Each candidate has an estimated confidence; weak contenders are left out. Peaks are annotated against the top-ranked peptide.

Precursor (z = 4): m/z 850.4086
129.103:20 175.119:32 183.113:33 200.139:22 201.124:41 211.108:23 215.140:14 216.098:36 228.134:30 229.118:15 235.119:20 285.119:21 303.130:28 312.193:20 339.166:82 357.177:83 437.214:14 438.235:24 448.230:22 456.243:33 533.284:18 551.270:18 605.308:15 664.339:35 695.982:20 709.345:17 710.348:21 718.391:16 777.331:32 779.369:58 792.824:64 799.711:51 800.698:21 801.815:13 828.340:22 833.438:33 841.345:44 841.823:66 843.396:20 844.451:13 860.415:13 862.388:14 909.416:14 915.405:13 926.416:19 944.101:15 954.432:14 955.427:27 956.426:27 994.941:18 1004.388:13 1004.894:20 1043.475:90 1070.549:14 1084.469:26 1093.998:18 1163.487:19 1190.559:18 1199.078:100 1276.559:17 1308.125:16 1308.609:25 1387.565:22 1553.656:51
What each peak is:
* 1387.565 = y12
* 1553.656 = y14 +PS[-18.0106]
* 777.331 = y14²⁺
* 862.388 = y16²⁺ +AV
* 926.416 = y17²⁺ +Q
* 994.941 = y18²⁺ +H
* 1043.475 = y19²⁺ +P
* 695.982 = y19³⁺
* 1093.998 = y20²⁺ +T
* 1199.078 = y22²⁺ +PL
* 799.711 = y22³⁺
* 843.396 = y23³⁺ +M
* 944.101 = y26³⁺ +SQS
* 229.118 = b2 +EV
* 357.177 = b3 +Q
* 456.243 = b4 +V
* 129.103 = y1-H2O
* 1190.559 = y22-NH3²⁺
* 211.108 = b2-H2O
* 339.166 = b3-H2O
* 438.235 = b4-H2O
* 201.124 = a2
* 200.139 = internal-VQ-CO
* 215.140 = internal-LT
* 216.098 = internal-SQ
* 228.134 = internal-VQ
* 235.119 = internal-PH
* 285.119 = internal-SQS-H2O
* 303.130 = internal-SQS
* 312.193 = internal-PLT
* 533.284 = internal-PHQAV
Ranking:
1) EVQVLSQSMPLTPHQAVPS[-18.0106]GERPYM[+15.9949]CVECGK | very low
2) EVQVLSQSMPLTPHQAVPSGE[-18.0106]RPYM[+15.9949]CVECGK | very low
3) EVQVLSQSMPLTPHQAVPSGERPYM[+15.9949]CVE[-18.0106]CGK | very low
These differ only in where the modification sits.
Observed mass: 3397.605 Da

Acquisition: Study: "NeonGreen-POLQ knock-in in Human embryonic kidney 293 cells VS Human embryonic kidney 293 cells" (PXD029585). The sample under study is from Homo sapiens. Sample conditions: strain: HEK-293T; material: nuclear extract; extract: mNeonGreen-Trap immunoprecipitation. The protein sample was treated with trypsin for digestion. Mass spectrometer Orbitrap Exploris 480, fragmentation HCD.